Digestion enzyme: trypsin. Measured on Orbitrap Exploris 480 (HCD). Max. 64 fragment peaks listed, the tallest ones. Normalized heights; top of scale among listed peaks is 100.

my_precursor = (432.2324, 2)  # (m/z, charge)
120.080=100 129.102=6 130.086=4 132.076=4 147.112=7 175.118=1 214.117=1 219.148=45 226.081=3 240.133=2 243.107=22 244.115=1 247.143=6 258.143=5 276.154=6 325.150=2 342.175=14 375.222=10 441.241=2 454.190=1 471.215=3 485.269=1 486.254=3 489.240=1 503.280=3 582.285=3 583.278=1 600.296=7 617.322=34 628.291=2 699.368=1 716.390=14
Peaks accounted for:
mz,ion
120.080,imm F
129.102,y1-18
130.086,y1-17
147.112,y1
214.117,int(VN)
219.148,a2
243.107,int(NQ)
247.143,b2
258.143,y2-18
276.154,y2
342.175,int(VNQ)
375.222,y3
441.241,int(VNQV)
471.215,int(NQVE)
485.269,y4-18
486.254,y4-17
489.240,b4
503.280,y4
600.296,y5-17
617.322,y5
699.368,y6-17
716.390,y6
Sequence: FVNQVEK
ID confidence: high
Modifications: none; Molecular formula: C39H62N10O12; Intensity explained: 94%; Cleavages seen: 6 of 6; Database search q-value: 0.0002; Observed mass: 862.450 Da; Order not shown by the fragments: none